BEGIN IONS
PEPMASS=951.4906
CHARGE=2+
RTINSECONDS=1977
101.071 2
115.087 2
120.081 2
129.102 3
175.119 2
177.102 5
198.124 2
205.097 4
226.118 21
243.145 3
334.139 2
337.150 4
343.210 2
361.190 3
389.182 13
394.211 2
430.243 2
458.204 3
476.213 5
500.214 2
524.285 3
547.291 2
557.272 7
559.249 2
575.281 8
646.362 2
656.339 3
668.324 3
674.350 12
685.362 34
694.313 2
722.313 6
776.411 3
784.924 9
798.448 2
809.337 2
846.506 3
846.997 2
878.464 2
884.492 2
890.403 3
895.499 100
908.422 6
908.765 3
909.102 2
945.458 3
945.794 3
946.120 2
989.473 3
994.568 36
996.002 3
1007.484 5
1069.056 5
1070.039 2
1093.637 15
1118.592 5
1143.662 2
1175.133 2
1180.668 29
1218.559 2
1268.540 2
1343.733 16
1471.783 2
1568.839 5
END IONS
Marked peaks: y9 at 895.499; y10 at 994.568; y7 at 685.362; y12 at 1180.668; int(PQ) at 226.118; y13 at 1343.733; y11 at 1093.637; int(PQY) at 389.182; int(PQYSVV) at 674.350; y15(2+) at 784.924; int(PQYSV) at 575.281; b8 at 908.422; b6 at 722.313; a2 at 177.102; int(PQYS) at 476.213; b9 at 1007.484; y15 at 1568.839; b2 at 205.097; y15-NH3(2+) at 776.411; b9-H2O at 989.473; b8-H2O at 890.403; b5 at 559.249; imm(F) at 120.081; int(PQ-CO) at 198.124; y8 at 798.448; y3 at 343.210; b3 at 334.139; y4 at 430.243; imm(Q) at 101.071; y1 at 175.119; y14 at 1471.783
Matches: {"GFEPQYSVVPIPGTSPAR": "99%"}
Molecular formula: C87H132N22O26 | Calculated mass: 1900.9683 Da | Mass error: -0.9 ppm | Matched intensity: 80% | Cleavages seen: 13 of 17 | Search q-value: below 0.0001 | Species: Akkermansia muciniphila | Observed mass: 1900.967 Da

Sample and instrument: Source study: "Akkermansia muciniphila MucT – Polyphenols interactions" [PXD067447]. This one is from Akkermansia muciniphila ATCC BAA-835. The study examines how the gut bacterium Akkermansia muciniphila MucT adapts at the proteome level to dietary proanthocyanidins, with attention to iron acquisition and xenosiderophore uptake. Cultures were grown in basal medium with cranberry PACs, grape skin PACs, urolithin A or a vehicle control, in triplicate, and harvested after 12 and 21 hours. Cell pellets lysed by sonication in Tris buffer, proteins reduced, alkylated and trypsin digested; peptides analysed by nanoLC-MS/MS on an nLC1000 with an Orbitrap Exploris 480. Sample details: strain: MucT (ATCC BAA-835); material: cells; medium: basal medium; treatment: vehicle control; time: 21 h. Proteolysis: trypsin. Recorded with HCD fragmentation (instrument: Orbitrap Exploris 480).